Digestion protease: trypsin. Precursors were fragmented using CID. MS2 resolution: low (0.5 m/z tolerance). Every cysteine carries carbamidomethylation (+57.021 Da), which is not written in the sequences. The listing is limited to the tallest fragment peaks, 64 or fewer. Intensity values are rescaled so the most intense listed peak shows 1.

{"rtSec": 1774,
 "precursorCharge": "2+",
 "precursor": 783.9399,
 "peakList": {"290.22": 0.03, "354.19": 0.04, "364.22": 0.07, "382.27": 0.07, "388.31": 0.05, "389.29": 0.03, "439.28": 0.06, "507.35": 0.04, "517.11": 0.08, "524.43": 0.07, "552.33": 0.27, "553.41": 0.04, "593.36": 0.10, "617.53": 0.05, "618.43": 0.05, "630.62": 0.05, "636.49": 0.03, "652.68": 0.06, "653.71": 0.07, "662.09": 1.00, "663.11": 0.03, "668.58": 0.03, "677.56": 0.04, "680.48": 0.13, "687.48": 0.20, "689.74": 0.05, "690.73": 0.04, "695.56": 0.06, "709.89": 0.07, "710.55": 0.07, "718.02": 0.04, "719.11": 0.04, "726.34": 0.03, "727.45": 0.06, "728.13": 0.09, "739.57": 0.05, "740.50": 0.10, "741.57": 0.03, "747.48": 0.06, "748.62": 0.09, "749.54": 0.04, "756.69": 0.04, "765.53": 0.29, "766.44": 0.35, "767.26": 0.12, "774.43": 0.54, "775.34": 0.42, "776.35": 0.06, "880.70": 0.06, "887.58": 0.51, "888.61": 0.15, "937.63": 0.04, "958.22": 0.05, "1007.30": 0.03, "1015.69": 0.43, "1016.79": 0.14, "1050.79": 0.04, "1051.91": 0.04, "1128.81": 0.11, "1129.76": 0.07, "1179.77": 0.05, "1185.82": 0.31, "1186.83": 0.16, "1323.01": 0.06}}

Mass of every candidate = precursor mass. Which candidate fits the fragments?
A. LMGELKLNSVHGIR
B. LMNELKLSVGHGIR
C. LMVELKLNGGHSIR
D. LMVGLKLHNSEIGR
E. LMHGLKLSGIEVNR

It's E: LMHGLKLSGIEVNR. The number of matched b and y ions is 4 for A, 3 for B, 4 for C, 4 for D and 21 for E.

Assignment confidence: 99%
Annotated peaks:
mz,ion
388.31,y3
687.48,y6
774.43,y7
887.58,y8
1015.69,y9
1128.81,y10
1185.82,y11
593.36,y11++
662.09,y12++
727.45,y13++
382.27,b3
439.28,b4
552.33,b5
680.48,b6
880.70,b8
937.63,b9
1050.79,b10
1179.77,b11
364.22,b3-H2O
354.19,a3
524.43,a5
765.53,a7
553.41,b5 isotope
888.61,y8 isotope
1016.79,y9 isotope
1051.91,b10 isotope
1129.76,y10 isotope
1186.83,y11 isotope